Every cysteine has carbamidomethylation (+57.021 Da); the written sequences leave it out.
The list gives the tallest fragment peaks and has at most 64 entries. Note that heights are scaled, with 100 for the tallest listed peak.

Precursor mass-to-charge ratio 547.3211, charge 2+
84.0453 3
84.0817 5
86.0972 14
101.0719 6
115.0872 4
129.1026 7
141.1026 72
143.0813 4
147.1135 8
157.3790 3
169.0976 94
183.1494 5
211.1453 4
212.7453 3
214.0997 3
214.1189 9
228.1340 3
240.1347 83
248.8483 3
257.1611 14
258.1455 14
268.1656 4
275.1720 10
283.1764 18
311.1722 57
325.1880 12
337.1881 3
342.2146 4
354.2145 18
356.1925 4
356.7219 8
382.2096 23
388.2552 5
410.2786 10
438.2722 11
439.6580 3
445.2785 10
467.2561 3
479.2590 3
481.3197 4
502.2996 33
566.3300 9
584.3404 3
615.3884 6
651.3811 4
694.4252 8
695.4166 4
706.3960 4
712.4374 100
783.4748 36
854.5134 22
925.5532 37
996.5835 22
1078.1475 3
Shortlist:
1) PAAAAPIGGIQK, probability 0.99
Modifications: none
Molecular formula: C49H84N14O14
Monoisotopic mass: 1092.6291 Da
Precursor mass error: -1.4 ppm
Source protein: RRM domain-containing protein (FUG_LOCUS296755, A0A4U9FAF3)
Location: 33-44
Labelled peaks:
712.4374 y_7
169.0976 b_2
240.1347 b_3
141.1026 a_2
311.1722 b_4
925.5532 y_10
783.4748 y_8
502.2996 y_5
382.2096 b_5
996.5835 y_11
854.5134 y_9
283.1764 a_4
354.2145 a_5
86.0972 immonium L/I
257.1611 y_2-H2O
258.1455 y_2-NH3
325.1880 internal PIGG
438.2722 internal PIGGI
275.1720 y_2
445.2785 y_4
214.1189 internal AAA
566.3300 internal PIGGIQ
147.1135 y_1
356.7219 y_7++
129.1026 y_1-H2O
615.3884 y_6
101.0719 immonium Q
84.0817 immonium K-NH3
388.2552 y_3
183.1494 internal PI-CO
115.0872 internal AA-CO
706.3960 b_9
356.1925 internal GGIQ
268.1656 internal PIG
211.1453 internal PI
143.0813 internal AA
695.4166 y_7-NH3
228.1340 internal IGG
84.0453 immonium Q-NH3
479.2590 b_6

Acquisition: This one is from Fusarium graminearum. The study characterises heat shock-induced stress granule-like structures in the wheat pathogen Fusarium graminearum, using purification followed by RNA-seq and proteomics. Proteins in the stress granule-enriched fraction were compared with whole-cell lysate under heat shock to find putative stress granule components, such as the mRNA export factor FgYra1. Experimental condition: extract: stress granule-enriched fraction. The digestion used trypsin. Instrument of acquisition: Q Exactive.